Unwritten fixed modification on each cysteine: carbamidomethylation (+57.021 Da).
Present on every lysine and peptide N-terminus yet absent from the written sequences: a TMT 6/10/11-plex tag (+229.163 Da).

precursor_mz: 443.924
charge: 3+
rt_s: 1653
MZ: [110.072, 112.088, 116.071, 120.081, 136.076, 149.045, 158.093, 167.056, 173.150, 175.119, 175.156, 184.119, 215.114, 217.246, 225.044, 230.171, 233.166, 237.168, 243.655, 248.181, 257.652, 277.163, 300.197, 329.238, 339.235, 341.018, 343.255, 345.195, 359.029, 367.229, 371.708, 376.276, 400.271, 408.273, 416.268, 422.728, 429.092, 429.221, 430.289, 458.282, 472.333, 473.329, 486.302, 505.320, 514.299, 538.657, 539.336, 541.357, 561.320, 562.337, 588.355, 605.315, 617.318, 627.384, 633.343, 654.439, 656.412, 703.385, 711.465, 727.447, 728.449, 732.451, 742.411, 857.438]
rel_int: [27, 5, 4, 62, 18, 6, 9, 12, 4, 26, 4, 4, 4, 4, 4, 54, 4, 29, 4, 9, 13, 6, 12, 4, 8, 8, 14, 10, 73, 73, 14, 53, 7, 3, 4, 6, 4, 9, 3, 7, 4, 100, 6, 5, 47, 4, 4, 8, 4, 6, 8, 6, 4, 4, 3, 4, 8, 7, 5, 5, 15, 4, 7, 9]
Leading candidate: HFLDDPK, probability 99%
Explained intensity: 60% | Bond coverage: 6 of 6 | Organism: Rattus norvegicus | Precursor neutral mass: 1328.750 Da
Assignments: imm(H) at 110.072; imm(F) at 120.081; b1(2+) at 184.119; intact tag at 230.171; y2(2+) at 237.168; b2(2+) at 257.652; a1 at 339.235; b1 at 367.229; b4(2+) at 371.708; y1 at 376.276; b5(2+) at 429.221; y2 at 473.329; a2 at 486.302; b2 at 514.299; y3 at 588.355; b3 at 627.384; y4 at 703.385; b4 at 742.411; b5 at 857.438

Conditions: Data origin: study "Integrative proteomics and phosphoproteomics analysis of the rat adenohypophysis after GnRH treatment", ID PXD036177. The sample analysed here came from Rattus norvegicus. Conditions of this sample: material: adenohypophysis; multiplexed conditions: negative control and GnRH (gonadorelin) treated. Peptides were produced with trypsin as the protease. Data were collected with HCD fragmentation on Q Exactive HF.